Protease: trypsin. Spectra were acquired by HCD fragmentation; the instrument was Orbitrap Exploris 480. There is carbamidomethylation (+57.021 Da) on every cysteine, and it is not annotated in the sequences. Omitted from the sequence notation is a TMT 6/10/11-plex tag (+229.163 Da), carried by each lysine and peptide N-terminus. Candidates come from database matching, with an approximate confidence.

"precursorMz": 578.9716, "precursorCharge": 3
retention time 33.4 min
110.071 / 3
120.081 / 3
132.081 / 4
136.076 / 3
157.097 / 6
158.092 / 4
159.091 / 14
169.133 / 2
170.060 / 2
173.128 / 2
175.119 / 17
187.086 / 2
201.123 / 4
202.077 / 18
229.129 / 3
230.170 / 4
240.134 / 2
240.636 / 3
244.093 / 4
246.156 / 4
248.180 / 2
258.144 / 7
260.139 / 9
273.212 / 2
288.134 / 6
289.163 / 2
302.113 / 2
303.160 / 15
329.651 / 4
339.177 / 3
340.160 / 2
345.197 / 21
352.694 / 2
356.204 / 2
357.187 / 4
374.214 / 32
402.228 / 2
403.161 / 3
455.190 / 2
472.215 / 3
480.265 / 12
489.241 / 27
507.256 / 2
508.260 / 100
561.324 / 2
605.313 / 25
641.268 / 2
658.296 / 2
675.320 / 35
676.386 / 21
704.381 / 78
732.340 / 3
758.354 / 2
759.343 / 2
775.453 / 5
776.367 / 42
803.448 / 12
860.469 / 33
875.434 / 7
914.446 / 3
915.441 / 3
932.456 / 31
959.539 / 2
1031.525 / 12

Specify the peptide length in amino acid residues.
Residues: 13.

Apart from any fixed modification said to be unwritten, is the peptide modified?
No, none.

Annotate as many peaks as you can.
175.119 -> y1 +R; 246.156 -> y2 +A; 374.214 -> y3 +Q; 489.241 -> y4 +D; 675.320 -> y5 +W; 776.367 -> y6 +T; 875.434 -> y7 +V; 932.456 -> y8 +G; 1031.525 -> y9 +V; 345.197 -> b1 +D; 508.260 -> b2 +Y; 605.313 -> b3 +P; 704.381 -> b4 +V; 803.448 -> b5 +V; 860.469 -> b6 +G; 959.539 -> b7 +V; 158.092 -> y1-NH3; 229.129 -> y2-NH3; 356.204 -> y3-H2O; 357.187 -> y3-NH3; 472.215 -> y4-NH3; 658.296 -> y5-NH3; 329.651 -> y5-NH3^2+; 758.354 -> y6-H2O; 759.343 -> y6-NH3; 914.446 -> y8-H2O; 507.256 -> y9-H2O^2+; 480.265 -> a2; 676.386 -> a4; 775.453 -> a5; 157.097 -> int VG; 173.128 -> int VT-CO; 201.123 -> int VT; 240.134 -> int GVT-H2O; 244.093 -> int DQ; 258.144 -> int GVT; 260.139 -> int TW-CO; 288.134 -> int TW; 302.113 -> int WD; 403.161 -> int TWD; 136.076 -> Imm-Y; 159.091 -> Imm-W; 230.170 -> whole tag

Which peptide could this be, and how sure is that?
DYPVVGVTWDQAR
P(correct): 0.99
Competing matches: none in contention

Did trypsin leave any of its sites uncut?
Zero missed sites.

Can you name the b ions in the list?
b1, b2, b3, b4, b5, b6 and b7.